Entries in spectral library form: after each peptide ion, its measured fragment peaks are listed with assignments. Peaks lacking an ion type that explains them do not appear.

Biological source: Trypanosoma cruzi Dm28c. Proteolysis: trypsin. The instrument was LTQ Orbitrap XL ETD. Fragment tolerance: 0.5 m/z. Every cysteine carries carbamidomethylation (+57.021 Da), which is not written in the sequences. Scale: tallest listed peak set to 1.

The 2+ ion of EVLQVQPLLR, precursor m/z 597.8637
```text
427.3 ... 0.20 <y7(2+)>
452.3 ... 0.30 <b4-H2O>
470.5 ... 0.24 <b4>
484.1 ... 0.41 <y8(2+)>
498.4 ... 1.00 <y4>
499.4 ... 0.22 <y4 M+1>
626.5 ... 0.97 <y5>
627.6 ... 0.35 <y5 M+1>
725.5 ... 0.57 <y6>
726.5 ... 0.24 <y6 M+1>
853.7 ... 0.21 <y7>
```
Posterior probability: 0.99